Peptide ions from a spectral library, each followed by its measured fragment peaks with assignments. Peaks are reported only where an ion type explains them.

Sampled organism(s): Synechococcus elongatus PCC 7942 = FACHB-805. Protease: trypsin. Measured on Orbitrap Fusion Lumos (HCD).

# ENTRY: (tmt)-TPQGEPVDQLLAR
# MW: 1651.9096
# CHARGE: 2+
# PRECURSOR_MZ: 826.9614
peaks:
    158.092,0.05 (y(1)-NH3+)
    169.134,0.04 (internal PV-CO)
    175.119,0.33 (y(1)+)
    197.129,0.04 (internal PV)
    198.124,0.05 (internal PQ-CO)
    226.119,0.12 (internal PQ)
    229.130,0.08 (y(2)-NH3+)
    230.170,0.90 (tag ion)
    244.093,0.04 (internal DQ)
    246.156,0.06 (y(2)+)
    283.140,0.06 (internal PQG)
    303.223,0.57 (a(1)+)
    312.156,0.12 (internal PVD)
    331.218,1.00 (b(1)+)
    342.214,0.05 (y(3)-NH3+)
    359.240,0.04 (y(3)+)
    412.183,0.14 (internal PQGE)
    440.214,0.11 (internal PVDQ)
    472.324,0.05 (y(4)+)
    528.335,0.04 (a(3)+)
    553.300,0.04 (internal PVDQL)
    556.329,0.10 (b(3)+)
    583.354,0.04 (y(5)-NH3+)
    600.383,0.69 (y(5)+)
    613.352,0.06 (b(4)+)
    661.856,0.07 (y(12)++)
    714.399,0.08 (a(5)+)
    742.393,0.42 (b(5)+)
    817.956,0.13 (precursor-H2O++)
    911.531,0.45 (y(8)+)
    938.514,0.05 (b(7)+)
    1040.574,0.05 (y(9)+)
    1053.542,0.20 (b(8)+)
    1097.594,0.20 (y(10)+)
    1181.598,0.08 (b(9)+)
    1208.631,0.04 (y(11)-NH3+)
    1225.654,0.08 (y(11)+)
    1294.680,0.05 (b(10)+)
    1305.686,0.05 (y(12)-NH3+)
    1322.706,0.96 (y(12)+)
Reliability: secure, 99%

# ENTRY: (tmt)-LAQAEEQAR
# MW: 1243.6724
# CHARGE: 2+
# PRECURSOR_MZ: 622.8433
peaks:
    112.087,0.33 (immonium R-NH3)
    158.092,0.17 (y(1)-NH3+)
    175.119,0.63 (y(1)+)
    229.130,0.14 (y(2)-NH3+)
    230.170,1.00 (tag ion)
    246.156,0.08 (y(2)+)
    315.260,0.27 (a(1)+)
    343.254,0.33 (b(1)+)
    357.189,0.06 (y(3)-NH3+)
    374.215,0.22 (y(3)+)
    386.297,0.06 (a(2)+)
    414.292,0.20 (b(2)+)
    503.257,0.21 (y(4)+)
    542.350,0.32 (b(3)+)
    585.394,0.05 (a(4)+)
    613.387,0.24 (b(4)+)
    613.840,0.06 (precursor-H2O++)
    614.331,0.09 (precursor-NH3++)
    632.299,0.06 (y(5)+)
    703.338,0.12 (y(6)+)
    714.434,0.08 (a(5)+)
    742.430,0.32 (b(5)+)
    831.395,0.15 (y(7)+)
    843.479,0.06 (a(6)+)
    871.472,0.29 (b(6)+)
    902.432,0.53 (y(8)+)
    971.541,0.05 (a(7)+)
    999.533,0.13 (b(7)+)
Reliability: secure, 99%

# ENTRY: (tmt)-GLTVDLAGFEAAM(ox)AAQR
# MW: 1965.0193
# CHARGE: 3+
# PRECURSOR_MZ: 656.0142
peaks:
    120.081,0.68 (immonium F)
    175.119,0.11 (y(1)+)
    177.102,0.14 (internal GF-CO)
    201.123,0.03 (internal TV)
    205.097,0.07 (internal GF)
    215.103,0.04 (internal VD)
    229.118,0.02 (internal DL)
    230.170,0.05 (tag ion)
    249.124,0.04 (internal FE-CO)
    277.118,0.06 (internal FE)
    286.152,0.02 (y(2)-NH3+)
    287.191,0.02 (b(1)+)
    290.117,0.02 (internal AAM(ox))
    303.178,0.05 (y(2)+)
    334.140,0.03 (internal GFE)
    357.190,0.02 (y(3)-NH3+)
    372.281,0.02 (a(2)+)
    374.215,0.06 (y(3)+)
    400.276,0.08 (b(2)+)
    405.177,0.02 (internal AGFE)
    445.252,0.12 (y(4)+)
    483.313,0.05 (b(3)-H2O+)
    501.323,0.20 (b(3)+)
    528.289,0.06 (y(5)-CH4SO+)
    572.397,0.03 (a(4)+)
    592.288,0.08 (y(5)+)
    599.326,0.14 (y(6)-CH4SO+)
    600.392,0.10 (b(4)+)
    663.324,0.11 (y(6)+)
    670.363,0.22 (y(7)-CH4SO+)
    715.419,1.00 (b(5)+)
    734.362,0.15 (y(7)+)
    799.406,0.16 (y(8)-CH4SO+)
    800.508,0.03 (a(6)+)
    828.503,0.22 (b(6)+)
    863.404,0.10 (y(8)+)
    871.541,0.02 (a(7)+)
    899.540,0.13 (b(7)+)
    946.474,0.06 (y(9)-CH4SO+)
    956.561,0.27 (b(8)+)
    1003.496,0.17 (y(10)-CH4SO+)
    1010.476,0.02 (y(9)+)
    1067.495,0.07 (y(10)+)
    1074.532,0.05 (y(11)-CH4SO+)
    1103.635,0.02 (b(9)+)
    1138.528,0.02 (y(11)+)
Reliability: secure, 99%

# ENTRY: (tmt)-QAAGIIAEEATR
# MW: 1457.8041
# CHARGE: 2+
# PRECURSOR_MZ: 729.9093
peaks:
    112.087,0.09 (immonium R-NH3)
    158.093,0.19 (y(1)-NH3+)
    173.092,0.06 (internal AT)
    175.119,0.73 (y(1)+)
    201.087,0.12 (internal AE)
    230.170,1.00 (tag ion)
    259.141,0.24 (y(2)-NH3+)
    276.167,0.06 (y(2)+)
    330.130,0.09 (internal AEE)
    330.178,0.11 (y(3)-NH3+)
    330.234,0.39 (a(1)+)
    347.204,0.36 (y(3)+)
    358.229,0.86 (b(1)+)
    401.271,0.13 (a(2)+)
    429.266,0.41 (b(2)+)
    472.308,0.06 (a(3)+)
    476.247,0.31 (y(4)+)
    500.303,0.25 (b(3)+)
    557.325,0.36 (b(4)+)
    605.290,0.06 (y(5)+)
    642.414,0.16 (a(5)+)
    670.410,0.63 (b(5)+)
    676.320,0.13 (y(6)+)
    720.904,0.13 (precursor-H2O++)
    721.399,0.26 (precursor-NH3++)
    783.493,0.39 (b(6)+)
    789.408,0.17 (y(7)+)
    854.530,0.25 (b(7)+)
    902.494,0.06 (y(8)+)
    959.516,0.35 (y(9)+)
    983.572,0.21 (b(8)+)
    1030.554,0.41 (y(10)+)
    1101.590,0.68 (y(11)+)
    1112.615,0.19 (b(9)+)
    1183.650,0.08 (b(10)+)
Reliability: secure, 99%

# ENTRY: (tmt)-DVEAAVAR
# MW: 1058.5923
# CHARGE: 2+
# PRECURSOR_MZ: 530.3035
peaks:
    112.087,0.10 (immonium R-NH3)
    143.118,0.04 (internal AV-CO)
    157.108,0.04 (y(1)-H2O+)
    158.093,0.20 (y(1)-NH3+)
    171.113,0.05 (internal AV)
    175.119,1.00 (y(1)+)
    229.130,0.22 (y(2)-NH3+)
    230.171,0.34 (tag ion)
    246.156,0.17 (y(2)+)
    328.198,0.07 (y(3)-NH3+)
    345.198,0.25 (b(1)+)
    371.193,0.03 (internal VEAA)
    444.266,0.09 (b(2)+)
    487.299,0.18 (y(5)+)
    521.300,0.06 (precursor-H2O++)
    545.313,0.04 (a(3)+)
    573.308,0.21 (b(3)+)
    616.344,0.14 (y(6)+)
    644.346,0.39 (b(4)+)
    687.387,0.06 (a(5)+)
    715.377,0.65 (b(5)+)
    786.458,0.04 (a(6)+)
    814.452,0.25 (b(6)+)
Reliability: secure, 99%

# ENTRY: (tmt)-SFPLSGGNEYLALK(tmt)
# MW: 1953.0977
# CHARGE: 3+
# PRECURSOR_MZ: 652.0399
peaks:
    120.081,0.09 (immonium F)
    136.076,0.75 (immonium Y)
    172.072,0.07 (internal GN)
    230.170,0.94 (tag ion)
    244.093,0.14 (internal NE)
    316.126,0.10 (internal SGGN)
    317.202,0.07 (b(1)+)
    376.276,0.78 (y(1)+)
    436.276,0.09 (a(2)+)
    464.271,0.48 (b(2)+)
    489.360,0.60 (y(2)+)
    533.326,0.07 (a(3)+)
    560.396,1.00 (y(3)+)
    561.321,0.08 (b(3)+)
    646.411,0.11 (a(4)+)
    673.481,0.48 (y(4)+)
    674.407,0.48 (b(4)+)
    761.441,0.17 (b(5)+)
    818.460,0.12 (b(6)+)
    836.546,0.16 (y(5)+)
    875.482,0.30 (b(7)+)
    989.523,0.20 (b(8)+)
    1090.574,0.14 (a(9)+)
    1118.568,0.40 (b(9)+)
    1281.619,0.09 (b(10)+)
Reliability: secure, 99%